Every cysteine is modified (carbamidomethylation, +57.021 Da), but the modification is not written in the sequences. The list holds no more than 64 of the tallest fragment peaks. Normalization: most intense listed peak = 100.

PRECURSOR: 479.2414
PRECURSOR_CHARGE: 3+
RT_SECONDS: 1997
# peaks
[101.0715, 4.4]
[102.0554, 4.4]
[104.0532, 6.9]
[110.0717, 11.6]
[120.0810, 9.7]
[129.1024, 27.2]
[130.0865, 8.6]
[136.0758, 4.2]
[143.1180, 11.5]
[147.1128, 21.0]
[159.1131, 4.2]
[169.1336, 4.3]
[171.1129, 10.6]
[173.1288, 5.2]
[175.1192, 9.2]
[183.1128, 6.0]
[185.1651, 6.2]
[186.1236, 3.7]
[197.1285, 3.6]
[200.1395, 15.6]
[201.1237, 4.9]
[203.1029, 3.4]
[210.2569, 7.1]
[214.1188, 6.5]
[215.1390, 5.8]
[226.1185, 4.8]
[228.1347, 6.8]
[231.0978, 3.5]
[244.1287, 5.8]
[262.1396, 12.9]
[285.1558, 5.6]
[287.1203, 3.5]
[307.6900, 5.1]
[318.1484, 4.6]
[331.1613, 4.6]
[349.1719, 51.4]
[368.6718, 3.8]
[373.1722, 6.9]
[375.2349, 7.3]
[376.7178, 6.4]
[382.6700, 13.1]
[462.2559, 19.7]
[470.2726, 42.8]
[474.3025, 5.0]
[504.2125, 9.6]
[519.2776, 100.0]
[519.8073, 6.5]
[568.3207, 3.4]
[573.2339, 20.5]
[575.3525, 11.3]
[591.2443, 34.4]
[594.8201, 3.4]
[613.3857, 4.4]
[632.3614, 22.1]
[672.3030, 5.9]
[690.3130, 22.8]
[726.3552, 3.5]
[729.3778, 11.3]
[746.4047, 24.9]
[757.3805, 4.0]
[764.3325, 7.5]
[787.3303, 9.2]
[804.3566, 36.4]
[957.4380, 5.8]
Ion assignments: {"immonium E": 102.0554, "immonium M": 104.0532, "y1-H2O+": 129.1024, "y1-NH3+": 130.0865, "internal IG-CO": 143.1180, "y1+": 147.1128, "internal IG": 171.1129, "internal IS-CO": 173.1288, "internal IS-H2O": 183.1128, "internal VN-CO": 186.1236, "internal NI-CO": 200.1395, "internal IS": 201.1237, "internal VN": 214.1188, "b2-H2O+": 226.1185, "internal NI": 228.1347, "b2+": 244.1287, "y2+": 262.1396, "internal NIG": 285.1558, "b5-H2O++": 287.1203, "internal MSV": 318.1484, "y3-H2O+": 331.1613, "y3+": 349.1719, "b3+": 373.1722, "y4+": 462.2559, "b4+": 504.2125, "y5+": 519.2776, "b5-H2O+": 573.2339, "b5+": 591.2443, "y6+": 632.3614, "b6-H2O+": 672.3030, "b6+": 690.3130, "y7-NH3+": 729.3778, "y7+": 746.4047, "b7-NH3+": 787.3303, "b7+": 804.3566, "b9-NH3+": 957.4380}
Hits:
- KN[+0.9840]EMSVNIGISDK, 0.98
Calculated mass: 1434.7024 Da; Error: -0.1 ppm; Explained intensity: 73%; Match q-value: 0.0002; Taxon: Cupriavidus necator; Measured neutral mass: 1434.702 Da; Order taken from the database: K1-N2

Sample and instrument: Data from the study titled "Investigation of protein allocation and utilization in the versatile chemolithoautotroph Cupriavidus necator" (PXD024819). The sample material stems from Cupriavidus necator H16. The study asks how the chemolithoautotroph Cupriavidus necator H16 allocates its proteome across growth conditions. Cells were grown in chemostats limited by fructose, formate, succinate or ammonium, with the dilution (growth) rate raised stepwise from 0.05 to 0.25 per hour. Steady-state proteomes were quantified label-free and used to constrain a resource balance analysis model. Conditions of this sample: strain: H16 (DSM 428); genome: GCA_000009285.2; material: whole cells; setting: chemostat steady state; medium: minimal medium, ammonium limitation (fructose carbon source); dilution rate: 0.20 per hour. The protease here was trypsin. The peptide ions were fragmented by HCD; the mass spectrometer was Q Exactive HF.